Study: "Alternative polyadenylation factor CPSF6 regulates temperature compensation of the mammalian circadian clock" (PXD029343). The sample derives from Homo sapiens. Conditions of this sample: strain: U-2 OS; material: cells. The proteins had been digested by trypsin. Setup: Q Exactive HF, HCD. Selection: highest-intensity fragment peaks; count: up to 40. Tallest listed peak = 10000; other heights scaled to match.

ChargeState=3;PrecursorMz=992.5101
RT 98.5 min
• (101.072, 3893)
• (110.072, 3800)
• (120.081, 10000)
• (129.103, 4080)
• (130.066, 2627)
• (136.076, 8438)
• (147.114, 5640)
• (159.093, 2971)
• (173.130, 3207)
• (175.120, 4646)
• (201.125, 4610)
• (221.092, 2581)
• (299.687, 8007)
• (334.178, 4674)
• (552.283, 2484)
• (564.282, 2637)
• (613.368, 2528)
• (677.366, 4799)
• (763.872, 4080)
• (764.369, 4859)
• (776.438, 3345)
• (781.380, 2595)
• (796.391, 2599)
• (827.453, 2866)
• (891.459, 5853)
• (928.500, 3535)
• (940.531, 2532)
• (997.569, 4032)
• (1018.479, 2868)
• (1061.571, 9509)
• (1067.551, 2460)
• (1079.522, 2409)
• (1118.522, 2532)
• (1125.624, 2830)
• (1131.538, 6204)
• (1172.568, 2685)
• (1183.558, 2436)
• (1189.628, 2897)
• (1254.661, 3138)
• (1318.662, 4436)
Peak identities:
101.072 imm Q
110.072 imm H
136.076 imm Y
175.120 y1
221.092 b2
334.178 b3
564.282 y4
613.368 y5-CH4SO
677.366 y5
763.872 b14-H2O²⁺
764.369 b14-NH3²⁺
776.438 y6
891.459 y7
997.569 y9-CH4SO
1018.479 b9
1061.571 y9
1067.551 b10-CH4SO
1125.624 y10-CH4SO
1131.538 b10
1189.628 y10
1318.662 y11
Matches:
  YGLVM[Oxidation]TEAHLPSQTLEQGLDVLEIM[Oxidation]R	very likely, 90%
Molecular formula: C129H211N33O43S2; Calculated mass: 2974.4780 Da; Share of listed intensity explained: 56%; Bond coverage: 12 of 25; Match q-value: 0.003; Order not shown by the fragments: Y1-G2, V4-H9, P11-L15, G18-L19, E23-M25